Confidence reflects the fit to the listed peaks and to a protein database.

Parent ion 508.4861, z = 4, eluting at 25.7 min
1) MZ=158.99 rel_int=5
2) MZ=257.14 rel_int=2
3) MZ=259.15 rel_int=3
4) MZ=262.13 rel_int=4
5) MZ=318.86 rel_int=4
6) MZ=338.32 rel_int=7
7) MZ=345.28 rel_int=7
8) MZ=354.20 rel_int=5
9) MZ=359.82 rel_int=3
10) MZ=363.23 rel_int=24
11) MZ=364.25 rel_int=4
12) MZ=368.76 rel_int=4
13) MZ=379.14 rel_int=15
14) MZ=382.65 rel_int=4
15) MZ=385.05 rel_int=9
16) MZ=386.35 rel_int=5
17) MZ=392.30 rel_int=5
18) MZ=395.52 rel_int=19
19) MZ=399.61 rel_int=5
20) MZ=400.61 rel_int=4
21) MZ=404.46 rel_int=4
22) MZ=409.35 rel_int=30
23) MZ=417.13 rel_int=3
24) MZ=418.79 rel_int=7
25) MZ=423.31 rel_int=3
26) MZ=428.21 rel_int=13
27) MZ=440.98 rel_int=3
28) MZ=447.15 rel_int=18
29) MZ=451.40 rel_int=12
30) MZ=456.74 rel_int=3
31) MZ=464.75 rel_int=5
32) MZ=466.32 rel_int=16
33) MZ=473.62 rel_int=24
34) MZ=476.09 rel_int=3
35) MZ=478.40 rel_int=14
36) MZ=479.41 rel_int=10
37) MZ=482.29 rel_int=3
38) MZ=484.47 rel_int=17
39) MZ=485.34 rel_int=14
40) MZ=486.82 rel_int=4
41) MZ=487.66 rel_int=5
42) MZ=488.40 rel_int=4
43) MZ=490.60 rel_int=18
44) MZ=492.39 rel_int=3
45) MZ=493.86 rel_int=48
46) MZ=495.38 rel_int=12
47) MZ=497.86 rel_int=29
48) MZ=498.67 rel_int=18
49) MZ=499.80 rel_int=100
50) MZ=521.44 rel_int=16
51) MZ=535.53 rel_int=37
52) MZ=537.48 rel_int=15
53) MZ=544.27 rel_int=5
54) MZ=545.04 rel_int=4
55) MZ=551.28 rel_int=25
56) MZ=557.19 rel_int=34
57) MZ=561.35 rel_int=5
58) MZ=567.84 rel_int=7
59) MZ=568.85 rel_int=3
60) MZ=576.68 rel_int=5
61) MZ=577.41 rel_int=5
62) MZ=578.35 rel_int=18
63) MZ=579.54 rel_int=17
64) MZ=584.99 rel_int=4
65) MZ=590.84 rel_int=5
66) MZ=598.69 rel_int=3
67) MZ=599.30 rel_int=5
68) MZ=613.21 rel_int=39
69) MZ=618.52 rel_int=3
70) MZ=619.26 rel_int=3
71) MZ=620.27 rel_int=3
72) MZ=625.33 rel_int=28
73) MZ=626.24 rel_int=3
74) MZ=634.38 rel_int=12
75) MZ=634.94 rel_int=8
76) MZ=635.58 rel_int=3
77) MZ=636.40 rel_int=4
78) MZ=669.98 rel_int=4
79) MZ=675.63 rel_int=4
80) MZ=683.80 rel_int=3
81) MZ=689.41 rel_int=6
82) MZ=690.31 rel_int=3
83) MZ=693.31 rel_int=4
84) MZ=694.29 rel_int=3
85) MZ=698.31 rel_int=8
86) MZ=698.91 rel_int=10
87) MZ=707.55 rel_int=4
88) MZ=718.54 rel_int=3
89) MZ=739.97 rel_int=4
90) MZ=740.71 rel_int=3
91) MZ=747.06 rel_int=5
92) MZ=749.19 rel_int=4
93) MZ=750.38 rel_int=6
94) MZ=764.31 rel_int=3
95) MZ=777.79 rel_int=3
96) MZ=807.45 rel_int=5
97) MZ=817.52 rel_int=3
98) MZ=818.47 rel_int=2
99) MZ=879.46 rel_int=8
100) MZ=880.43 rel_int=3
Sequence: [TMTpro]-SEGWDHAHGGGTGDTSR, 0.99
Calculated monoisotopic mass: 2029.9163 Da
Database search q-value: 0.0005
Source protein: Rabphilin-3A (Rph3a, P47708)
Location: 245-261
Measured neutral mass: 2029.915 Da
Specificity: one end was not made by the enzyme
Residues the ladder does not order: H6-H8, T15-R17
Peak labels:
| m/z | ion |
|---|---|
| 613.21 | b8^2 |
| 535.53 | y5 |
| 557.19 | b14^3 |
| 409.35 | b8^3 |
| 363.23 | y3 |
| 395.52 | y9-H2O^2 |
| 578.35 | b3 |
| 447.15 | b10^3 |
| 466.32 | b11^3 |
| 521.44 | b2 |
| 478.40 | y4 |
| 428.21 | b9^3 |
| 634.38 | y13^2 |
| 385.05 | y12^3 |
| 879.46 | b5 |
| 750.38 | y8 |
| 392.30 | b1 |
| 807.45 | y9 |
| 636.40 | y6 |
| 364.25 | y3 M+1 |
| 880.43 | b5 M+1 |

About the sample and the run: The sample derives from Mus musculus. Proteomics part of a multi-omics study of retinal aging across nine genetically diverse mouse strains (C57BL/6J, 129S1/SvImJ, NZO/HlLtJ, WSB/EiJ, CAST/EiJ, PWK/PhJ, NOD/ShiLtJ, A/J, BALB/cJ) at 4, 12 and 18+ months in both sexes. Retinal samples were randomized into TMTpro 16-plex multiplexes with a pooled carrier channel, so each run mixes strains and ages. Sample conditions: material: retina; mixed conditions: nine mouse strains at 4, 12 and 18 months, both sexes, plus pooled carrier channel. Digestion enzyme: trypsin. Setup: Orbitrap Eclipse, CID. Fragment masses are of low resolution, good to about 0.5 m/z.